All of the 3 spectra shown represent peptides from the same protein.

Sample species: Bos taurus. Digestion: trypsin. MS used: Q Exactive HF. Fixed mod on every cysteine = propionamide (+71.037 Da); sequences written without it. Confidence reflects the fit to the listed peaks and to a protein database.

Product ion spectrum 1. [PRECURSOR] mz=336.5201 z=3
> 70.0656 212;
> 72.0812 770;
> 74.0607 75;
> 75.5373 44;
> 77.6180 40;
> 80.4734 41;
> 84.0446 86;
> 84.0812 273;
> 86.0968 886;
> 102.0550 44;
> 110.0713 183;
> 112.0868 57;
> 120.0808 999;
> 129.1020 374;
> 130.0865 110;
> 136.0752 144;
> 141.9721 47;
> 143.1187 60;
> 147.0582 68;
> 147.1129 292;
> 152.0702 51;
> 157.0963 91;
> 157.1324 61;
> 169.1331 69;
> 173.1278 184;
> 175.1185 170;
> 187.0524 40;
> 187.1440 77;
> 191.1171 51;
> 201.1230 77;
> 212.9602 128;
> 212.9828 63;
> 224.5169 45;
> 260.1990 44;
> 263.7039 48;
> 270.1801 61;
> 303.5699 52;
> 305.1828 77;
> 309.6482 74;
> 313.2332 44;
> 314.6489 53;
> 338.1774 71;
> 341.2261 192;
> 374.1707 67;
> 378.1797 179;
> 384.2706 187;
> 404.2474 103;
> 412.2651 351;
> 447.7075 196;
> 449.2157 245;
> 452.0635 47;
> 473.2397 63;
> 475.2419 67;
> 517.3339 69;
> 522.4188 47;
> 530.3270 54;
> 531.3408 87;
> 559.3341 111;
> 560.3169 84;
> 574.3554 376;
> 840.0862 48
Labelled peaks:
  147.1129 y(1) +K
  74.0607 y(1)++
  378.1797 y(3) +GC
  449.2157 y(4) +A
  341.2261 b(3) +RIA
  412.2651 b(4) +A
  559.3341 b(5) +F
  129.1020 y(1)-H2O
  130.0865 y(1)-NH3
  313.2332 a(3)
  384.2706 a(4)
  531.3408 a(5)
  84.0812 imm K-NH3
  86.0968 imm L/I
  112.0868 imm R-NH3
  120.0808 imm F
Candidate: RIAAFAGCK
Reliability: 95%
Competing matches: none close
Probably mixed in: VGLVASK [z=2] - b(2) 157.0963, b(3) 270.1801, y(3) 305.1828, y(4) 404.2474, y(5) 517.3339, y(6) 574.3554

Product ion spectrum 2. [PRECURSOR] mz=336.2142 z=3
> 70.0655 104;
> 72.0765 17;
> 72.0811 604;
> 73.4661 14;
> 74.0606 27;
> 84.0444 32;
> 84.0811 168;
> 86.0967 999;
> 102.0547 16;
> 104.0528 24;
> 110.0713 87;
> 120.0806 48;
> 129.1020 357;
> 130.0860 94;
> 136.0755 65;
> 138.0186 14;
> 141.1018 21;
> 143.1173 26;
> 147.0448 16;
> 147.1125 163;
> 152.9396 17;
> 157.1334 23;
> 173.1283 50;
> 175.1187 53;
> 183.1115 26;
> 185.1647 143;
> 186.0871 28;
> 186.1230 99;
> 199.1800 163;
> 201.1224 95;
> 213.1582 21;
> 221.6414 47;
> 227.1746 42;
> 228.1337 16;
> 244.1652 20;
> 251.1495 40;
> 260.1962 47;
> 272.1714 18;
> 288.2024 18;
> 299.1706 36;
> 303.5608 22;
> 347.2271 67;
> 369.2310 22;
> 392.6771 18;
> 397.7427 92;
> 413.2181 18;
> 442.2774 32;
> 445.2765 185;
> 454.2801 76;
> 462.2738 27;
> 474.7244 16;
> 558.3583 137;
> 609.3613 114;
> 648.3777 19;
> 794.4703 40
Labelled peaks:
  147.1125 y(1) +K
  74.0606 y(1)++
  260.1962 y(2) +L
  347.2271 y(3) +S
  609.3613 y(5) +YV
  369.2310 y(6)++ +K
  794.4703 y(7) +G
  397.7427 y(7)++
  454.2801 y(8)++ +L
  213.1582 b(2) +VL
  129.1020 y(1)-H2O
  130.0860 y(1)-NH3
  445.2765 y(8)-H2O++
  272.1714 b(5)-H2O++
  185.1647 a(2)
  173.1283 internal SL-CO
  183.1115 internal SL-H2O
  186.1230 internal GK
  201.1224 internal SL
  462.2738 internal LGKY
  72.0811 imm V
  84.0811 imm K-NH3
  86.0967 imm L/I
  136.0755 imm Y
Candidate: VLGKYVSLK
Reliability: 99%
Competing matches: none close

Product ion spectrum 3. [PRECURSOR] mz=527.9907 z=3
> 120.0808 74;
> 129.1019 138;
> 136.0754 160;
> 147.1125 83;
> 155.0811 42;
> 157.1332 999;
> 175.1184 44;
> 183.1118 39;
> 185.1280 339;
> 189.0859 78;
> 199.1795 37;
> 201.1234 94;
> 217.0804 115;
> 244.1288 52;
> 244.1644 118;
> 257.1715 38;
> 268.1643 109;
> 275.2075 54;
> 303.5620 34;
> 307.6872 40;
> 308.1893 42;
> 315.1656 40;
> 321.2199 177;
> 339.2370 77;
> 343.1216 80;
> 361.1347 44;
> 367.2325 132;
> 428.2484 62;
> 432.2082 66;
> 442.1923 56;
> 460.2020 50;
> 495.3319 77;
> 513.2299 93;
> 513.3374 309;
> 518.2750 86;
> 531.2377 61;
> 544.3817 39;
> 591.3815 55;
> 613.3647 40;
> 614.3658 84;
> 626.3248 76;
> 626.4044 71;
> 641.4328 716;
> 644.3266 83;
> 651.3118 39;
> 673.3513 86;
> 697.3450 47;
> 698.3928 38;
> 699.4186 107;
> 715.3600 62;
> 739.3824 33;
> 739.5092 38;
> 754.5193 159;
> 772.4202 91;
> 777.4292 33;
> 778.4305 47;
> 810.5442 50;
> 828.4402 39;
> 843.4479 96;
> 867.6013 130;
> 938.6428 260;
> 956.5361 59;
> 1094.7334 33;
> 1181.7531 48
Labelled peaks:
  147.1125 y(1) +K
  275.2075 y(2) +K
  544.3817 y(5) +GLV
  641.4328 y(6) +P
  321.2199 y(6)++
  754.5193 y(7) +I
  867.6013 y(8) +L
  938.6428 y(9) +A
  1094.7334 y(11) +GV
  1181.7531 y(12) +S
  591.3815 y(12)++
  699.4186 y(14)++ +SE
  185.1280 b(2) +AI
  644.3266 b(7)
  715.3600 b(8) +A
  828.4402 b(9) +L
  129.1019 y(1)-H2O
  697.3450 b(8)-H2O
  157.1332 a(2)
  244.1644 a(3)
  155.0811 internal PG
  183.1118 internal IS-H2O
  189.0859 internal SE-CO
  201.1234 internal IS
  217.0804 internal SE
  244.1288 internal SGV
  268.1643 internal IPG
  315.1656 internal SGVA
  361.1347 internal SESG
  367.2325 internal PGLV
Candidate: AISESGVALIPGLVKK
Reliability: 99%
Competing matches: none close

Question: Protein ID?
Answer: Carboxylic ester hydrolase (BREH1, F6RL89).

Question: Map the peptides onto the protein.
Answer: VLGKYVSLK (34-42), AISESGVALIPGLVKK (244-259), RIAAFAGCK (267-275).

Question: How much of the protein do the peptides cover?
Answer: The peptides cover 34 of the 567 residues, i.e. 6%.